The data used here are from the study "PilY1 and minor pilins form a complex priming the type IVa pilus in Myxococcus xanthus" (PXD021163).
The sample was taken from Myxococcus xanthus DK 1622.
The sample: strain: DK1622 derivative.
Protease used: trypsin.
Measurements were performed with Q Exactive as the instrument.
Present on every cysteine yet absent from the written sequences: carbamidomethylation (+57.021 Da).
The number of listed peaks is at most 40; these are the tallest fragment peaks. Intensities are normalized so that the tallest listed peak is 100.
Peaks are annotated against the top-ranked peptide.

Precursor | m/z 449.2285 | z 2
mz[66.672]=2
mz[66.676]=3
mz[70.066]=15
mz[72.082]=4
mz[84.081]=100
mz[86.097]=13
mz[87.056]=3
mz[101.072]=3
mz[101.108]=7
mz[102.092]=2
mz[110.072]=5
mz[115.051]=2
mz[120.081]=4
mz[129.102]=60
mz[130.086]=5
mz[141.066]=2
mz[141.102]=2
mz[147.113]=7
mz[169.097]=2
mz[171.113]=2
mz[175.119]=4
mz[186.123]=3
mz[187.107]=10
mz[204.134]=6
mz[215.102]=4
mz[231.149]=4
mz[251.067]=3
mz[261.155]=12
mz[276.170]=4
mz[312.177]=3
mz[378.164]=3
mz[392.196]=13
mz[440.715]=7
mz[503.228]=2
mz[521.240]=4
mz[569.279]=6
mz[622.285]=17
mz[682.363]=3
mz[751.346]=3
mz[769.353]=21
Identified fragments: 147.113 [y1] | 204.134 [y2] | 261.155 [y3] | 392.196 [y4] | 521.240 [y5] | 622.285 [y6] | 769.353 [y7] | 276.170 [b2] | 751.346 [b7] | 129.102 [y1-H2O] | 130.086 [y1-NH3] | 186.123 [y2-H2O] | 187.107 [y2-NH3] | 503.228 [y5-H2O] | 101.108 [a1] | 440.715 [precursor-NH3++] | 378.164 [int(FTE)] | 84.081 [Imm-K-NH3] | 120.081 [Imm-F]
First choice: KFTEMGGK (prob. 99%)
Mods: none | Elemental formula: C39H64N10O12S | Theoretical neutral mass: 896.4426 Da | Precursor mass error: -0.2 ppm | Share of listed intensity explained: 76% | Bond coverage: 7 of 7 | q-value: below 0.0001 | From protein: Branched chain amino acid ABC transporter, periplasmic amino acid-binding protein (MXAN_6665, Q1CXU1) | Residues: 212-219 | Protein's organism: Myxococcus xanthus | Neutral mass: 896.442 Da | Order not fixed by the main ion series: none